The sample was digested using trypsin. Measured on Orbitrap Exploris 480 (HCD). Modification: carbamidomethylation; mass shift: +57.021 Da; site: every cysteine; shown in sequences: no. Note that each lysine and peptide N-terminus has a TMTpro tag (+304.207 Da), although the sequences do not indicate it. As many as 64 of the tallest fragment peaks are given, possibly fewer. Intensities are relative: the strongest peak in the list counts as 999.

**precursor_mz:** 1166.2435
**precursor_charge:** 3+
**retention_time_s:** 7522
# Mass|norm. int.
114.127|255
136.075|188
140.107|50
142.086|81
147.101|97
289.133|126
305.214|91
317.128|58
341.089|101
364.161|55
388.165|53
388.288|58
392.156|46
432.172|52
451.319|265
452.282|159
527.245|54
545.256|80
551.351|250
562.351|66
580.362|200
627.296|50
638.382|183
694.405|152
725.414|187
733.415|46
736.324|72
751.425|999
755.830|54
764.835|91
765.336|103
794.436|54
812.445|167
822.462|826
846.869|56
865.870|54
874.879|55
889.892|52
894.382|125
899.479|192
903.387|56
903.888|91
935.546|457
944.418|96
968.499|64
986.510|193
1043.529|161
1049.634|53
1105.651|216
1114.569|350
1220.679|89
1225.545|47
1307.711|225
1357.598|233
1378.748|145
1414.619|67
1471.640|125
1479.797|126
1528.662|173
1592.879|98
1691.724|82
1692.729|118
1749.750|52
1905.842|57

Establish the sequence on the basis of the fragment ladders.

The precursor has m/z 1166.2435 and charge 3+, which gives a neutral mass of 3495.709 Da.

y ions: C-terminus first, starting mass water plus a proton (19.018):
y1 451.319: +432.301 = K(+304.21)
y2 580.362: +129.043 = E
y3 694.405: +114.043 = N
y4 751.425: +57.020 = G
y5 822.462: +71.037 = A
y6 935.546: +113.084 = L/I
y8 1105.651: +170.105 = a mass that would fit A + V, or G + L/I
y9 1220.679: +115.028 = D
y10 1307.711: +87.032 = S
y11 1378.748: +71.037 = A
y12 1479.797: +101.049 = T
y13 1592.879: +113.082 = L/I
Gap from the last y ion to MH+: 1903.84 = a gap (residues unknown)

b series, read from the N-terminus, beginning at a proton (1.007):
b1 452.282: +451.275 = F with the terminal +304.21
b2 551.351: +99.069 = V
b3 638.382: +87.031 = S
b4 725.414: +87.032 = S
b5 812.445: +87.031 = S
b6 899.479: +87.034 = S
b7 986.510: +87.031 = S
b8 1043.529: +57.019 = G
b9 1114.569: +71.040 = A
b10 1357.598: +243.029 = Y(+79.97)
b11 1414.619: +57.021 = G
b12 1471.640: +57.021 = G
b13 1528.662: +57.022 = G
b14 1691.724: +163.062 = Y

The complement of y 1592.879 lies 213.12 from b 1691.724: a mass that would fit G + R, or N + V

What the steps support is FVSSSSSGAY[+79.9663]GGGY(213.12 Da)LTASD(170.105 Da)LAGNEK; they leave the rest open. L is written for L/I.

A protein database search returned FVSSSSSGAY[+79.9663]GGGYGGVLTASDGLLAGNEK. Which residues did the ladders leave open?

213.12: GGV, 213.111 by calculation
170.105: GL, 170.106 by calculation
Total: 3495.706 Da calculated, 3495.709 Da from the precursor.

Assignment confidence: 99%
Annotated peaks: imm(Y) at 136.075, tag ion at 305.214, y1 at 451.319, b1 at 452.282, b2 at 551.351, y2-H2O at 562.351, y2 at 580.362, b3 at 638.382, y3 at 694.405, b4 at 725.414, y4-H2O at 733.415, y4 at 751.425, b5-H2O at 794.436, b5 at 812.445, y5 at 822.462, b6 at 899.479, y6 at 935.546, b7-H2O at 968.499, b7 at 986.510, b8 at 1043.529, y8 at 1105.651, b9 at 1114.569, y9 at 1220.679, y10 at 1307.711, b10 at 1357.598, y11 at 1378.748, b11 at 1414.619, b12 at 1471.640, y12 at 1479.797, b13 at 1528.662, y13 at 1592.879, b14 at 1691.724, b14 isotope at 1692.729